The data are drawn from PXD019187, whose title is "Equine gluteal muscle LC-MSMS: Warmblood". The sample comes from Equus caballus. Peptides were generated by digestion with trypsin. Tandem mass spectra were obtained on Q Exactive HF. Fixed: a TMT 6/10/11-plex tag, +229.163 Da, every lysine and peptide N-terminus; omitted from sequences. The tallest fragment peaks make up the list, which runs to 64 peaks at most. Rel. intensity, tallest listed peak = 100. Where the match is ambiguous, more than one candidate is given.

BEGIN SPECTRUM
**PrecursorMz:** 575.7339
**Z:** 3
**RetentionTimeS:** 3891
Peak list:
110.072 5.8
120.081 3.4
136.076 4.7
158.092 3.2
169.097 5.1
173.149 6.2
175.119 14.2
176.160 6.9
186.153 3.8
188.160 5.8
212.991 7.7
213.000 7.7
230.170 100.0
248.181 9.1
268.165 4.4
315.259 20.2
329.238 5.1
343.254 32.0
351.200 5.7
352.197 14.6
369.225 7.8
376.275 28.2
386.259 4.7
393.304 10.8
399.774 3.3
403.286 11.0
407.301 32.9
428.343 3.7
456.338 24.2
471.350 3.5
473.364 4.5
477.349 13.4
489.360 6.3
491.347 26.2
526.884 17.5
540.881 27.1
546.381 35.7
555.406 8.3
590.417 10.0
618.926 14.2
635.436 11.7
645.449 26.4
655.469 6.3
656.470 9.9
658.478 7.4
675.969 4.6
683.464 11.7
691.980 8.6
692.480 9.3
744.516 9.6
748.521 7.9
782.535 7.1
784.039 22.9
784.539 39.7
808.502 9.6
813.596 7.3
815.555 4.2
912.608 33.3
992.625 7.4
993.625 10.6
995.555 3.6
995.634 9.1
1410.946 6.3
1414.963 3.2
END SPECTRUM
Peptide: LLKPAVVGIK, probability 0.99
Mods: only the fixed ones
Theoretical neutral mass: 1724.1896 Da
Mass error: -5.7 ppm
Cleavages seen: 9 of 9
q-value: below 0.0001
From protein: Calcium voltage-gated channel auxiliary subunit alpha2delta 1 (CACNA2D1, A0A3Q2H0H3)
Residues: 806-815
Order not shown by the fragments: none
Fragment annotation: 169.097: PA internal, 230.170: intact tag, 268.165: PAV internal, 315.259: a1, 343.254: b1, 376.275: y1, 407.301: b3 2+, 428.343: a2, 456.338: b2, 471.350: y2-H2O, 489.360: y2, 491.347: b5 2+, 540.881: b6 2+, 546.381: y3, 590.417: b7 2+, 618.926: b8 2+, 635.436: y8 2+, 645.449: y4, 683.464: y9-NH3 2+, 691.980: y9 2+, 692.480: y9 2+ isotope, 744.516: y5, 813.596: b3, 815.555: y6, 912.608: y7